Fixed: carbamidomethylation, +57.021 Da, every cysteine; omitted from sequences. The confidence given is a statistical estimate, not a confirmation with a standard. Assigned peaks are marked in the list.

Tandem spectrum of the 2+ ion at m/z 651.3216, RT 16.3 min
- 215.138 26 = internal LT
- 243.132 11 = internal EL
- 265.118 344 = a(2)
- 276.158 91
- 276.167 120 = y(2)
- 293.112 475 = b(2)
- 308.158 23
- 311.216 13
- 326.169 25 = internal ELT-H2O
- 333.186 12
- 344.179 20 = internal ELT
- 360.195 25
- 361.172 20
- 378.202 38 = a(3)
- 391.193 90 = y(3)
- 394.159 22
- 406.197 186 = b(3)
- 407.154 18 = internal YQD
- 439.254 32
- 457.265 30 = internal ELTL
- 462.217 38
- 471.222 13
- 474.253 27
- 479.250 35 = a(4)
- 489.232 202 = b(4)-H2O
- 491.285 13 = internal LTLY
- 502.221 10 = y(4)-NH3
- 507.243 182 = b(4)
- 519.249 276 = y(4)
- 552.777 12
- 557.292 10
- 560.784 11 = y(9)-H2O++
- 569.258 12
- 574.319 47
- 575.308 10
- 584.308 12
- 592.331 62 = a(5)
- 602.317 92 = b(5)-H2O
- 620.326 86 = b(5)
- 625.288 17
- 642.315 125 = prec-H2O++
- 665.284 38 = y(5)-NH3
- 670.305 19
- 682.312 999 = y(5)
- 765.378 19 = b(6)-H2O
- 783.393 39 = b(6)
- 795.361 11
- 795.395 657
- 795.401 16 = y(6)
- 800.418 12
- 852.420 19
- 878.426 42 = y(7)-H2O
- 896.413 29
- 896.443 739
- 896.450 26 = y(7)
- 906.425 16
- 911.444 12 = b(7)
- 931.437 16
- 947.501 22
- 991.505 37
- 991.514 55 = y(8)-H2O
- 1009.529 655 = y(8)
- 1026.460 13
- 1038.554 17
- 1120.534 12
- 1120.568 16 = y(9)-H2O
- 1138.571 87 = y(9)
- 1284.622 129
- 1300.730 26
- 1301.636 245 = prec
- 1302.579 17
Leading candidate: YELTLYQDTR
Chance of being right: 0.99
Formula: C58H88N14O20
Theoretical neutral mass: 1300.6299 Da
Precursor mass error: -1.0 ppm
Share of listed intensity explained: 68%
Cleavages seen: 8 of 9
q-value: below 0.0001
Protein's organism: Akkermansia muciniphila
Order not fixed by the main ion series: T9-R10

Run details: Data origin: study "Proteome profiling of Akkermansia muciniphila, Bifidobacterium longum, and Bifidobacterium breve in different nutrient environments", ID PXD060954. The sample analysed here came from Akkermansia muciniphila ATCC BAA-835. Experimental condition: strain: ATCC BAA-835; treatment: monoculture; medium: BHI base medium; material: cell pellet; time: 24 h. Proteins were proteolysed with trypsin. Mass spectrometer used: timsTOF Pro.